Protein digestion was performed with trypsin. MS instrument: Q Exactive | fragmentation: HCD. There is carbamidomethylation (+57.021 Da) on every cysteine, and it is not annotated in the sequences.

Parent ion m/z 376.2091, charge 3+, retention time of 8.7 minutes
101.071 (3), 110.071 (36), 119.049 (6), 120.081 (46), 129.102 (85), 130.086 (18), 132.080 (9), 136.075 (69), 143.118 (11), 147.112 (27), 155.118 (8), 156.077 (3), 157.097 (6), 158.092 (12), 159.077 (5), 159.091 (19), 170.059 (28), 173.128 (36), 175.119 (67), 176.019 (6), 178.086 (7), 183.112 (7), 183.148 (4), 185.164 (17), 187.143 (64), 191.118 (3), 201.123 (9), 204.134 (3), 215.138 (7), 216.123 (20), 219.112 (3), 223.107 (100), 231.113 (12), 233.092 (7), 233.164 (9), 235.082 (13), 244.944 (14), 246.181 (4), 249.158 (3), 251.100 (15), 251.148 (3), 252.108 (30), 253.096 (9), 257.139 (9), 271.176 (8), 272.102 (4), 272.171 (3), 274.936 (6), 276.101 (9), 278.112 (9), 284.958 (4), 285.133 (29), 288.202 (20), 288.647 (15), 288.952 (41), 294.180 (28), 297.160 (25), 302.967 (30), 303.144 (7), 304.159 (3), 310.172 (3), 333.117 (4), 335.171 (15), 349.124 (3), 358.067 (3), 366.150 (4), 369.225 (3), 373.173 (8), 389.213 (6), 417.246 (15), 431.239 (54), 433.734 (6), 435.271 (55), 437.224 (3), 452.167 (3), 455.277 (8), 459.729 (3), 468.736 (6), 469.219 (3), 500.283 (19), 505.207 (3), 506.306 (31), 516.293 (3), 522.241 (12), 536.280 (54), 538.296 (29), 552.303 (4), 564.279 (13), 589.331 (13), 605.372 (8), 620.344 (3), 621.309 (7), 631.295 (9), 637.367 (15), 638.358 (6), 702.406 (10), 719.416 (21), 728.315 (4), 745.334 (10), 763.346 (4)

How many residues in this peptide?
A total of 10 residues.

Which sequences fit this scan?
GVNHNVAFLR 99%

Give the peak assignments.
{"129.102": "a2", "175.119": "y1", "435.271": "y3", "120.081": "immonium F", "110.071": "immonium H", "506.306": "y4", "719.416": "y6", "288.202": "y2", "522.241": "b5", "158.092": "y1-NH3", "271.176": "y2-NH3", "605.372": "y5", "621.309": "b6", "157.097": "b2", "366.150": "internal NHN"}